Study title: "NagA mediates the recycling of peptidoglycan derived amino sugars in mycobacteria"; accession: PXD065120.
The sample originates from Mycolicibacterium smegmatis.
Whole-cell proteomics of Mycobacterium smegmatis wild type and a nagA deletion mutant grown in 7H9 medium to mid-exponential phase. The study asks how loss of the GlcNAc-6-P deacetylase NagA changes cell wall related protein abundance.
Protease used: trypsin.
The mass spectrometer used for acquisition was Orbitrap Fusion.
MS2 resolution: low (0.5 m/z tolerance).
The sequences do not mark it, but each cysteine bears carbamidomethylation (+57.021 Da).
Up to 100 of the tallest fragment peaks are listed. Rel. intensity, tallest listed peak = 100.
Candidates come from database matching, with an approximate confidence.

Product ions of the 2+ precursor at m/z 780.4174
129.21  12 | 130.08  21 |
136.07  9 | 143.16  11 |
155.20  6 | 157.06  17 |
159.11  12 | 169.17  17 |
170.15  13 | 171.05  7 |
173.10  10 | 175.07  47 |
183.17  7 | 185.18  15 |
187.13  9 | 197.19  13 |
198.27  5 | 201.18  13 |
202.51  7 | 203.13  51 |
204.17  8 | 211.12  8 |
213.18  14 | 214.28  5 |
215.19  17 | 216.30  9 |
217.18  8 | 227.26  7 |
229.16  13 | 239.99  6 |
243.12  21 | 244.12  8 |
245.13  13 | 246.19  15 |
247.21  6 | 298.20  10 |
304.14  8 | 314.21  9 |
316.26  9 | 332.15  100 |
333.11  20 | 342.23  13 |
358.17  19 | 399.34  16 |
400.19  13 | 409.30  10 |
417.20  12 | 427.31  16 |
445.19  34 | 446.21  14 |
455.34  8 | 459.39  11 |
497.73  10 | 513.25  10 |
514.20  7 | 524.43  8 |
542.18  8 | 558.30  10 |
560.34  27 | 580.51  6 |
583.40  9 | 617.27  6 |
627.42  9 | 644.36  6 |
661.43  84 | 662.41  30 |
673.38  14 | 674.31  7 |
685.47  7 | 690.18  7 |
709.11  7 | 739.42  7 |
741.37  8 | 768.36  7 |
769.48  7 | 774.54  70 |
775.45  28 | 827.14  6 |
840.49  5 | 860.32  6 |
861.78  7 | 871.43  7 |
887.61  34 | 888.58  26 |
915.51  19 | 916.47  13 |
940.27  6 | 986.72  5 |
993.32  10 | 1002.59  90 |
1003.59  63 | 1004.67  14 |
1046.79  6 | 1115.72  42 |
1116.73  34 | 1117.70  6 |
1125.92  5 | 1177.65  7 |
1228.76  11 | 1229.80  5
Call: SDELLDLITTNVAR (firm)
Mods: none
Calculated monoisotopic mass: 1558.8203 Da
Backbone bonds with an ion: 10 of 13
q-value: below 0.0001
Protein's organism: Mycolicibacterium smegmatis
Fragment matches: 332.15 is b3+, 1002.59 is y9+, 661.43 is y6+, 774.54 is y7+, 1003.59 is y9+ 13C, 203.13 is b2+, 175.07 is a2+ or y1+, 1115.72 is y10+, 1116.73 is y10+ 13C, 445.19 is b4+, 887.61 is y8+, 662.41 is y6+ 13C, 775.45 is y7+ 13C, 560.34 is y5+, 157.06 is y1-H2O+, 427.31 is b4-H2O+, 185.18 is b2-H2O+, 246.19 is y2+, 446.21 is b4+ 13C, 673.38 is b6+, 229.16 is y2-NH3+, 417.20 is a4+, 459.39 is y4+, 1228.76 is y11+, 558.30 is b5+, 314.21 is b3-H2O+, 304.14 is a3+, 674.31 is b6+ 13C, 768.36 is b7-H2O+, 644.36 is y6-NH3+, 1229.80 is y11+ 13C